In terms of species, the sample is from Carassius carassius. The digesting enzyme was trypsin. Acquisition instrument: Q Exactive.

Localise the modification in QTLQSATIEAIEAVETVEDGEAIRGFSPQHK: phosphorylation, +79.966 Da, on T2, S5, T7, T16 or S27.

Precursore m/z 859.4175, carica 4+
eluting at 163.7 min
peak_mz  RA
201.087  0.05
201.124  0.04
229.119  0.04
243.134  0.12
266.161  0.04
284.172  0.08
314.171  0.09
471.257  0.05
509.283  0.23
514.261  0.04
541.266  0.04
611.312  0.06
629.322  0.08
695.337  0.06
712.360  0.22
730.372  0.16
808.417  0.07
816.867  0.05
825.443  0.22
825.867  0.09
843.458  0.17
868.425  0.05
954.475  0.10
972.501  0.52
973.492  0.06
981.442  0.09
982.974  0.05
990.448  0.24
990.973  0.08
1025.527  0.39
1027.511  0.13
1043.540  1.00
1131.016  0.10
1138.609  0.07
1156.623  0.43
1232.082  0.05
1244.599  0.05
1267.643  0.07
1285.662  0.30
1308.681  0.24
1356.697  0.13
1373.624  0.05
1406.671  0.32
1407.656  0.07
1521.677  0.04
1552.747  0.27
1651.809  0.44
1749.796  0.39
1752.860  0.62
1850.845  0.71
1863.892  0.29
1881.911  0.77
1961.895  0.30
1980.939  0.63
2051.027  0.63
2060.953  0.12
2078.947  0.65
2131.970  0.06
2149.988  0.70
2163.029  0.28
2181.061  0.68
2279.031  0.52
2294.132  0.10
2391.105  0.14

The modification sits at S27, so the peptide is QTLQSATIEAIEAVETVEDGEAIRGFS[+79.9663]PQHK. For y14^2 at 825.867, y12 at 1406.671 and y15 at 1749.796, S27 gives a match and placement on T16 gives none. Placement on S27 fits b10 at 1043.540, y16 at 1850.845 and y19 at 2149.988; placement on T7 does not. Putting the modification on S27 matches b10 at 1043.540, y16 at 1850.845 and y19 at 2149.988; putting it on S5 does not.

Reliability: 98%
Peak labels: y2 +HK 284.172; y4 +PQ 509.283; y12 1406.671; y13 +D 1521.677; y14^2 +E 825.867; y15 +V 1749.796; y16 +T 1850.845; y17^2 +E 990.448; y18 +V 2078.947; y19 +A 2149.988; y20 +E 2279.031; y22^2 +AI 1232.082; b4 471.257; b6 +SA 629.322; b7 +T 730.372; b8 +I 843.458; b9 +E 972.501; b10 +A 1043.540; b11 +I 1156.623; b12 +E 1285.662; b13 +A 1356.697; y2-18 266.161; y12-98 1308.681; y14-98 1552.747; y14-18^2 816.867; y15-98 1651.809; y16-98 1752.860; y17-98 1881.911; y17-18 1961.895; y17-18^2 981.442; y18-18 2060.953; y19-18 2131.970; y20-98 2181.061; y20-18^2 1131.016; y21-98 2294.132; b5-17 541.266; b6-18 611.312; b7-18 712.360; b8-18 825.443; b10-18 1025.527; b11-18 1138.609; b12-18 1267.643; int. EA 201.087; int. TV 201.124; int. VE 229.119; int. IE 243.134; int. IEA 314.171